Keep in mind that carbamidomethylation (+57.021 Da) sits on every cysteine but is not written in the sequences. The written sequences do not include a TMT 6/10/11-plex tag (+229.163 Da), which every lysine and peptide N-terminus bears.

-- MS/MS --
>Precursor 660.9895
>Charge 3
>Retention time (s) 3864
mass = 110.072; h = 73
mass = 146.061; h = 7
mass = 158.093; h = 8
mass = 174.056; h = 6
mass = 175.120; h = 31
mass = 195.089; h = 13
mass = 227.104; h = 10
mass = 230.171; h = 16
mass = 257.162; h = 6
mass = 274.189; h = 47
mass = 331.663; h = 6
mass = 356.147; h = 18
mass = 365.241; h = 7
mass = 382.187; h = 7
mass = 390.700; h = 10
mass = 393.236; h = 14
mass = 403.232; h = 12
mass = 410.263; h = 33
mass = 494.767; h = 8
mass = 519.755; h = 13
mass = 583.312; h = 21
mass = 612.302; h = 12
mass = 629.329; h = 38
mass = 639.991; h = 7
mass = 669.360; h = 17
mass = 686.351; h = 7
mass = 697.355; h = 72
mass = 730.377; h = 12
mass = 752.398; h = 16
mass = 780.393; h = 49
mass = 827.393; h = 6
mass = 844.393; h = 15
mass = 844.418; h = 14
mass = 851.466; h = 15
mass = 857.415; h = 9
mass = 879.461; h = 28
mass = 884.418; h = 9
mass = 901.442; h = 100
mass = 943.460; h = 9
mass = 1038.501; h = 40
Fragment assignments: 901.44 is y8 | 110.07 is immonium H | 697.36 is b3 | 780.39 is b4-CH4SO | 274.19 is y2 | 1038.50 is y9 | 629.33 is y5 | 175.12 is y1 | 879.46 is b5-CH4SO | 583.31 is b2 | 356.15 is int(PEE) | 669.36 is a3 | 230.17 is whole tag | 844.39 is b4 | 844.42 is y7 | 393.24 is b1 | 519.76 is y9²⁺ | 195.09 is int(HG) | 730.38 is y6 | 612.30 is y5-NH3 | 403.23 is y3 | 227.10 is int(PE) | 884.42 is y8-NH3 | 943.46 is b5 | 158.09 is y1-NH3 | 365.24 is a1 | 827.39 is y7-NH3 | 257.16 is y2-NH3
Possible peptides:
#1 YW[Trp->Kynurenin]NM[Oxidation]VHGNTPEEVR [90%]
Mods: oxidation to kynurenine on W2 and oxidation on M4; Molecular formula: C83[13C]4H130N23[15N]O27S; Explained intensity: 85%; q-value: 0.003; Protein's organism: Desulfitobacterium hafniense; Precursor neutral mass: 1979.947 Da; Order not fixed by the main ion series: P10-E11

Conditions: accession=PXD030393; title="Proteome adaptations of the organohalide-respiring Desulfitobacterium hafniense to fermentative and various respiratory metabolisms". Material from Desulfitobacterium hafniense DCB-2 was analysed. Conditions of this sample: strain: DCB-2; material: cells; extract: OFF-Gel peptide fraction; fraction: 05. Protein digestion was performed with trypsin. Fragmentation: HCD; instrument: Orbitrap Fusion Lumos.